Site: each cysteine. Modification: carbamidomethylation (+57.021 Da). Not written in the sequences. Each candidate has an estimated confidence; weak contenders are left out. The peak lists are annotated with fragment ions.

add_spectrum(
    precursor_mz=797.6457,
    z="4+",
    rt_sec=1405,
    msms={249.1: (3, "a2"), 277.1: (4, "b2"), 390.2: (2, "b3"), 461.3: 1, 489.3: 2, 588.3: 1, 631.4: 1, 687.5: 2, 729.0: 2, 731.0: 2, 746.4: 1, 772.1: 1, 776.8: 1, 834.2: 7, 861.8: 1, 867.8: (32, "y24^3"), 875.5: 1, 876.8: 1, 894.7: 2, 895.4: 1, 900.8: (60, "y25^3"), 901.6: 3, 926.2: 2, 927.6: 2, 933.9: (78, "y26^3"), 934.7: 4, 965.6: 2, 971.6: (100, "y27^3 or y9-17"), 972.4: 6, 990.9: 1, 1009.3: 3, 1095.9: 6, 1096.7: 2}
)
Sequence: YLIVVTDGHPLEGYKE[Methyl]PCGGLEDAVNEAK
Chance of being right: 0.35
Runners-up: YLIVVTDGHPLE[Methyl]GYKEPCGGLEDAVNEAK [0.15]; YLIVVTDGHPLEGYKEPCGGLE[Methyl]DAVNEAK [0.15]; YLIVVTDGHPLEGYK[Methyl]EPCGGLEDAVNEAK [0.10]; anything else [0.25]

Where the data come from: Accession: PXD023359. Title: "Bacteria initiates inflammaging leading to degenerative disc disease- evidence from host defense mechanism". This one is from Homo sapiens. Digestion of the proteins employed trypsin. Note that the data were acquired on LTQ Orbitrap Velos with CID fragmentation. Fragment masses are of low resolution, good to about 0.5 m/z.